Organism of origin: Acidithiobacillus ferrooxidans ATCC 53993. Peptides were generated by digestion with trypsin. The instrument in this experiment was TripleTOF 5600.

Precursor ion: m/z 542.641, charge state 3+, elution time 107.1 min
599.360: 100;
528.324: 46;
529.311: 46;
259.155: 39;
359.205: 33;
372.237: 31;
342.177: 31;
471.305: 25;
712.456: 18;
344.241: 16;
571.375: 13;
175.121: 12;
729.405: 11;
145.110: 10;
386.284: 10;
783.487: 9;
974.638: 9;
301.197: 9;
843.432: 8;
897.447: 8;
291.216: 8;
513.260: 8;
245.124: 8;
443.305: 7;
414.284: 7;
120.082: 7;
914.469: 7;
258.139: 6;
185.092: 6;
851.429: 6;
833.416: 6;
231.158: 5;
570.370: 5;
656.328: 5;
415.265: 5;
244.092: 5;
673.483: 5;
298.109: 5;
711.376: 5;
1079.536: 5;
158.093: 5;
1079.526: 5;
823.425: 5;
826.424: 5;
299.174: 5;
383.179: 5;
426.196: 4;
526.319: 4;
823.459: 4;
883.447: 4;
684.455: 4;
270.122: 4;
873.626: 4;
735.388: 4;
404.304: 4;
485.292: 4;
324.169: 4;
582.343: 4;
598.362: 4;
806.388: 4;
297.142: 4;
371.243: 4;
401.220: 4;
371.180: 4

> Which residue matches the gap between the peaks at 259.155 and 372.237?
Here the gap is 113.082, a match for leucine or isoleucine (L/I) with its residue mass of 113.084.

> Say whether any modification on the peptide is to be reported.
Yes. Present: an iTRAQ 4-plex tag on the N-terminus.

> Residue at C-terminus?
Arginine, written R.

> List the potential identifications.
* (itraq4)-NIVGAIANEAGIPSR - 0.99

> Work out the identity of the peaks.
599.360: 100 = b5;
528.324: 46 = b4;
529.311: 46 = y5;
259.155: 39 = b1;
359.205: 33 = y3;
372.237: 31 = b2;
342.177: 31 = y3-17;
471.305: 25 = b3;
712.456: 18 = b6;
344.241: 16 = a2;
571.375: 13 = n/a;
175.121: 12 = y1;
729.405: 11 = n/a;
145.110: 10 = cleaved tag;
386.284: 10 = n/a;
783.487: 9 = b7;
974.638: 9 = n/a;
301.197: 9 = n/a;
843.432: 8 = y8;
897.447: 8 = y9-17;
291.216: 8 = n/a;
513.260: 8 = n/a;
245.124: 8 = y2-17;
443.305: 7 = a3;
414.284: 7 = n/a;
120.082: 7 = n/a;
914.469: 7 = y9;
258.139: 6 = n/a;
185.092: 6 = internal PS;
851.429: 6 = n/a;
833.416: 6 = n/a;
231.158: 5 = a1;
570.370: 5 = n/a;
656.328: 5 = n/a;
415.265: 5 = n/a;
244.092: 5 = internal NE;
673.483: 5 = n/a;
298.109: 5 = n/a;
711.376: 5 = y7-18;
1079.536: 5 = n/a;
158.093: 5 = y1-17;
1079.526: 5 = n/a;
823.425: 5 = n/a;
826.424: 5 = n/a;
299.174: 5 = internal IAN;
383.179: 5 = n/a;
426.196: 4 = n/a;
526.319: 4 = n/a;
823.459: 4 = n/a;
883.447: 4 = n/a;
684.455: 4 = a6;
270.122: 4 = n/a;
873.626: 4 = n/a;
735.388: 4 = n/a;
404.304: 4 = n/a;
485.292: 4 = n/a;
324.169: 4 = n/a;
582.343: 4 = b5-17;
598.362: 4 = n/a;
806.388: 4 = n/a;
297.142: 4 = n/a;
371.243: 4 = n/a;
401.220: 4 = n/a;
371.180: 4 = n/a

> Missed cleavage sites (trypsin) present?
It has none.

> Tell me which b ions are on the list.
b1, b2, b3, b4, b5, b6 and b7.

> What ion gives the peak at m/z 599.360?
That's b5 at m/z 599.360, in other words the first 5 residues (NIVGA), charge 1+.